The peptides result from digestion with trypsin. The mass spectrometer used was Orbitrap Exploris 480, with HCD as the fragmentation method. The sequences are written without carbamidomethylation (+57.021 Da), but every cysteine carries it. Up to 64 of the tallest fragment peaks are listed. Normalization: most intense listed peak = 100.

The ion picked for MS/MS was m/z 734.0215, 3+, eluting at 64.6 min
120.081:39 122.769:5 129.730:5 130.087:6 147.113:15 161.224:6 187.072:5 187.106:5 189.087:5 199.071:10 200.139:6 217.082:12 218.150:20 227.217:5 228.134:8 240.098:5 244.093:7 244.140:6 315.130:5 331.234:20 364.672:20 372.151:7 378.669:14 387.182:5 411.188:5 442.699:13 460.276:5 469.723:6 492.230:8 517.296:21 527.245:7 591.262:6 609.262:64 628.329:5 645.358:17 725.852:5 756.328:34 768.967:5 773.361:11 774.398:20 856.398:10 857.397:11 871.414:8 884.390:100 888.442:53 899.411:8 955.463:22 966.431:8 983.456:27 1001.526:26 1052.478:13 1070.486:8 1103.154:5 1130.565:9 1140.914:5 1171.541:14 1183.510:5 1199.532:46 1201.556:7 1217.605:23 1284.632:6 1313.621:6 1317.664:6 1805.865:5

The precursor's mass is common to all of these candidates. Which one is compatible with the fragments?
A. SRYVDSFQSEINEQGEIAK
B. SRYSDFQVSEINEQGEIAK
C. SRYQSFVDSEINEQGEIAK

SRYSDFQVSEINEQGEIAK, labeled B. The b and y ion matches total 16 for A, 21 for B and 16 for C.

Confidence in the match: confident
Peak identities:
884.390	b7
609.262	b5
888.442	y8
1199.532	b10
120.081	imm. F
756.328	b6
983.456	b8
1001.526	y9
1217.605	y11
955.463	a8
517.296	y5
331.234	y3
774.398	y7
218.150	y2
645.358	y6
147.113	y1
378.669	b6++
1171.541	a10
442.699	b7++
1052.478	b9-H2O
217.082	internal SE
857.397	a7 M+1
199.071	internal SE-H2O
856.398	a7
1130.565	y10
1070.486	b9
228.134	internal QV
966.431	b8-NH3
871.414	y8-NH3
492.230	b8++
244.093	internal NE
372.151	internal NEQ
130.087	y1-NH3
244.140	b2
200.139	y2-H2O
460.276	y4
315.130	internal EQG
628.329	y6-NH3
189.087	internal SE-CO
187.072	internal GE
187.106	internal VS